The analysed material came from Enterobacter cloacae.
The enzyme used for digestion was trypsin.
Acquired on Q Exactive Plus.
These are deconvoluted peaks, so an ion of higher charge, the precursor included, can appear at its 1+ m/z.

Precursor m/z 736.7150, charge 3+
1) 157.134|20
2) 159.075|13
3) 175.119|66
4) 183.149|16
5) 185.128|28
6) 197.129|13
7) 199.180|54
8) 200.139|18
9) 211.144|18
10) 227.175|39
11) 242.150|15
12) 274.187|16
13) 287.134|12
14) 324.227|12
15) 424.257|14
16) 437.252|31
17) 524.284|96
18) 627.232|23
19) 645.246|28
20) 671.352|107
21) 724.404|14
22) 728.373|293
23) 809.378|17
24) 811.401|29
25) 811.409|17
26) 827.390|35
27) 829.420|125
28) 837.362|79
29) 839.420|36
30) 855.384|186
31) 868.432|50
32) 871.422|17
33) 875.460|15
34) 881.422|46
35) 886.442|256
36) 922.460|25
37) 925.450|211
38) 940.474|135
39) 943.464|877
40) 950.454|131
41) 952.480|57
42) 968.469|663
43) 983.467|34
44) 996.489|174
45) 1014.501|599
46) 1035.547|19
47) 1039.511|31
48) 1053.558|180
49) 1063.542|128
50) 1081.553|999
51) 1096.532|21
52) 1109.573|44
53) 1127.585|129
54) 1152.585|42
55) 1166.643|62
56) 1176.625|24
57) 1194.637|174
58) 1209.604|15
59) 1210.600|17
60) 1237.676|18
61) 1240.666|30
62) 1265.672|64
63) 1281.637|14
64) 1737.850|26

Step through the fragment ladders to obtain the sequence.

The precursor appears at m/z 736.7150 with charge 3+; its neutral mass is 2207.123 Da.

Reading the y ions from the C-terminus, with water plus a proton (19.018) as the start:
y1 175.119: +156.101 = R
y2 274.187: +99.068 = V
y3 437.252: +163.065 = Y
y4 524.284: +87.032 = S
y5 671.352: +147.068 = F
y6 728.373: +57.021 = G
y7 829.420: +101.047 = T
y8 886.442: +57.022 = G
y9 943.464: +57.022 = G
y10 1014.501: +71.037 = A
y11 1127.585: +113.084 = L/I
y12 1240.666: +113.081 = L/I
How far from the last y ion to MH+? 967.46 = a gap, not read here

b series from the N-terminal end, starting value H+ (1.007):
b(n) 645.246: +644.239 = a gap, not read here
b(n) 855.384: +210.138 = possibly L/I + P (order not shown)
b(n) 968.469: +113.085 = L/I
b(n) 1081.553: +113.084 = L/I
b(n) 1194.637: +113.084 = L/I
b(n) 1265.672: +71.035 = A

That gives (644.239 Da)(210.138 Da)LLLAGGTGFSYVR; these steps do not settle the rest. Any L could be I.

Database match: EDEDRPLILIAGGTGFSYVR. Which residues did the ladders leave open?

Gap 644.239 -> EDEDR (644.240)
Gap 210.138 -> PL (210.137)
Its calculated mass is 2207.122 Da, and the precursor gives 2207.123.

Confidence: almost certain, 99%
Annotation:
m/z 157.134: internal IA-CO
m/z 159.075: internal GT
m/z 175.119: y1
m/z 183.149: internal PL-CO
m/z 185.128: internal IA
m/z 199.180: internal LI-CO
m/z 211.144: internal PL
m/z 227.175: internal LI
m/z 242.150: internal IAG
m/z 274.187: y2
m/z 287.134: internal AGGT
m/z 324.227: internal PLI
m/z 437.252: y3
m/z 524.284: y4
m/z 627.232: b5-H2O
m/z 645.246: b5
m/z 671.352: y5
m/z 728.373: y6
m/z 811.409: y7-H2O
m/z 827.390: a7
m/z 829.420: y7
m/z 855.384: b7
m/z 868.432: y8-H2O
m/z 886.442: y8
m/z 925.450: y9-H2O
m/z 940.474: a8
m/z 943.464: y9
m/z 950.454: b8-H2O
m/z 968.469: b8
m/z 996.489: y10-H2O
m/z 1014.501: y10
m/z 1053.558: a9
m/z 1063.542: b9-H2O
m/z 1081.553: b9
m/z 1109.573: y11-H2O
m/z 1127.585: y11
m/z 1166.643: a10
m/z 1176.625: b10-H2O
m/z 1194.637: b10
m/z 1237.676: a11
m/z 1240.666: y12
m/z 1265.672: b11